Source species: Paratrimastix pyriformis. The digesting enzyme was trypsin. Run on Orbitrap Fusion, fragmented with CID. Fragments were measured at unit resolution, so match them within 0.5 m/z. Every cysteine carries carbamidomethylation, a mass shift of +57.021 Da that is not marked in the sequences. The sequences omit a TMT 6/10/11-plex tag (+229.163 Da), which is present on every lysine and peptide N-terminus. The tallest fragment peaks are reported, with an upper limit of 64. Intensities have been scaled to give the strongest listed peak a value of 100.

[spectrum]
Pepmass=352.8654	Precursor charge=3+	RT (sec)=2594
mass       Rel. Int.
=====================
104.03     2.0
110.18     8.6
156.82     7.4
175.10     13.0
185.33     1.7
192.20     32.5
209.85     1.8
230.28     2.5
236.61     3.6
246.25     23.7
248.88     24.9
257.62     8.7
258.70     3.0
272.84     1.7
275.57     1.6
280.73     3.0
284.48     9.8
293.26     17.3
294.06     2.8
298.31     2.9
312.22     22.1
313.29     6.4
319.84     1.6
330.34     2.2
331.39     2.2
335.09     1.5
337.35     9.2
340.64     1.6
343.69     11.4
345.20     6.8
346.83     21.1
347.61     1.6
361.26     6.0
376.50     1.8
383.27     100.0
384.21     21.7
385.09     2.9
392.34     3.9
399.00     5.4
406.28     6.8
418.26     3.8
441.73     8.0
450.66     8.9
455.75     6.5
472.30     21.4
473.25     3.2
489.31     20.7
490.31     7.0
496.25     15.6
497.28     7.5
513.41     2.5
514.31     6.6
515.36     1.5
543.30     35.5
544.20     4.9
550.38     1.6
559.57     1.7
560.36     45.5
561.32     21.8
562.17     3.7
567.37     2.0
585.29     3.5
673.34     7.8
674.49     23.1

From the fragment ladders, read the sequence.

The precursor ion (m/z 352.8654, charge 3+) has a neutral mass of 1055.574 Da.

y ions in order from the C-terminus, measured from water plus a proton (19.018):
y1 175.10: +156.08 = R
y2 246.25: +71.15 = A
y3 383.27: +137.02 = H
y4 514.31: +131.04 = M
y5 585.29: +70.98 = A
Mass difference, last y ion to MH+: 471.29 = maybe E + L/I, or N + Q, after taking off the terminal +229.16; order not shown

From the N-terminus, the b series, with one proton (1.007) as its origin:
b2 472.30: +471.29 = maybe E + L/I, or N + Q, after taking off the terminal +229.16; order not shown
b3 543.30: +71.00 = A
b4 674.49: +131.19 = M
Remaining mass between the last b ion and MH+ - H2O: 364.08 = a gap (residues unknown)

These steps get as far as {471.29}AMHAR, leaving the gaps open.

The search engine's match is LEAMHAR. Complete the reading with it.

471.29: [TMT6plex]-LE, 471.290 by calculation
Peptide mass: 1055.575 Da (calculated).

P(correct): 99%
Assigned peaks:
175.10	y1 +R
246.25	y2 +A
383.27	y3 +H
192.20	y3 2+
514.31	y4 +M
257.62	y4 2+
585.29	y5 +A
293.26	y5 2+
472.30	b2 +LE
543.30	b3 +A
674.49	b4 +M
406.28	b5 2+ +H
441.73	b6 2+ +A
104.03	imm(M)
110.18	imm(H)
384.21	y3 M+1
473.25	b2 M+1
544.20	b3 M+1